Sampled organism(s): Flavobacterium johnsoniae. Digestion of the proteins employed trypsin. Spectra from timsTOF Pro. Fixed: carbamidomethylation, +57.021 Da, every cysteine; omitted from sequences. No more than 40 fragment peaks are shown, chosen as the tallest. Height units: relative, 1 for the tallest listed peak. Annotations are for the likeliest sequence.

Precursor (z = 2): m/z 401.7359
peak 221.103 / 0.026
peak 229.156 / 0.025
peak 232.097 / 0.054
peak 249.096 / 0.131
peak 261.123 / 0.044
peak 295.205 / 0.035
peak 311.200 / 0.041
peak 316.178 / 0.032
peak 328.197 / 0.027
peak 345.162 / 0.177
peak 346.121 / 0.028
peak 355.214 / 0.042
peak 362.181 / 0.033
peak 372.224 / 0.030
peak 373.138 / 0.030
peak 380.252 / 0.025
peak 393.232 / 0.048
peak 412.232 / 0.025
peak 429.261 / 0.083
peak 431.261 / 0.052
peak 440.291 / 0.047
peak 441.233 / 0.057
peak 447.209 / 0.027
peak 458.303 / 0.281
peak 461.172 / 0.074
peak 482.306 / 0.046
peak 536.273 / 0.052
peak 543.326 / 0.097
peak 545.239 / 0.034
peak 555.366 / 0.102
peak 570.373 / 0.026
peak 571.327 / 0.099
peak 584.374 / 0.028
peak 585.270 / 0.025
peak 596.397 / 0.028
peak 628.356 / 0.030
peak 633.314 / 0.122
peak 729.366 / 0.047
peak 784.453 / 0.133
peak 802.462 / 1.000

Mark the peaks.
458.303 [y4], 345.162 [b3], 571.327 [b5], 628.356 [b6], 328.197 [y3-NH3], 802.462 [prec]

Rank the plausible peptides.
MNVLLGR [probable, 85%]; or something else [outside chance, 15%]